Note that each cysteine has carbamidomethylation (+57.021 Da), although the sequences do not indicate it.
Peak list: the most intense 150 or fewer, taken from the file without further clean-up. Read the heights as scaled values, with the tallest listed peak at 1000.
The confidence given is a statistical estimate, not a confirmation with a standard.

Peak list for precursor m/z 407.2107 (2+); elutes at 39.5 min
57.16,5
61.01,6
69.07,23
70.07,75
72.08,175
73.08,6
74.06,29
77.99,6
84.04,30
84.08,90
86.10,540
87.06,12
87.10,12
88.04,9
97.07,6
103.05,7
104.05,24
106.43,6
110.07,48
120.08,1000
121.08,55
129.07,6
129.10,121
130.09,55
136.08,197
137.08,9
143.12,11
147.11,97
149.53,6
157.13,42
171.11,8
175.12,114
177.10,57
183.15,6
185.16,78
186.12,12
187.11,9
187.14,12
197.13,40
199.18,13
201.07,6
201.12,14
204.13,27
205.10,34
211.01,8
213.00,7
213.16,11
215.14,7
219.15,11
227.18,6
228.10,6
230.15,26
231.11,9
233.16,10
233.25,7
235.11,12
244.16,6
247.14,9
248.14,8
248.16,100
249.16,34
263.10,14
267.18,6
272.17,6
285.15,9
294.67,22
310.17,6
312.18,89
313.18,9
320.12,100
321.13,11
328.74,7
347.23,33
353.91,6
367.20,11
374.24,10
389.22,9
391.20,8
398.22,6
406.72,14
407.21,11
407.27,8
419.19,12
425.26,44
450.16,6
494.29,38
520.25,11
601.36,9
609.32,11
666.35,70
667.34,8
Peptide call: FGDFVTK
Match confidence: 99%
Modifications: none
Chemical formula: C39H56N8O11
Precursor mass error: -0.0 ppm
Cleavages seen: 6 of 6
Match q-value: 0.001
Fragment annotation: 147.11 (y1); 248.16 (y2); 347.23 (y3); 494.29 (y4); 609.32 (y5); 666.35 (y6); 205.10 (b2); 320.12 (b3); 129.10 (y1-H2O); 130.09 (y1-NH3); 230.15 (y2-H2O); 177.10 (a2); 407.21 (precursor++); 201.12 (int VT); 219.15 (int FV-CO); 235.11 (int DF-CO); 247.14 (int FV); 263.10 (int DF); 419.19 (int GDFV); 72.08 (imm(V)); 74.06 (imm(T)); 84.08 (imm(K-NH3)); 88.04 (imm(D)); 120.08 (imm(F)); 73.08 (imm(V) M+1); 121.08 (imm(F) M+1); 321.13 (b3 M+1); 667.34 (y6 M+1)

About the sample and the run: Proteins were digested with trypsin. For these measurements the instrument was Q Exactive HF.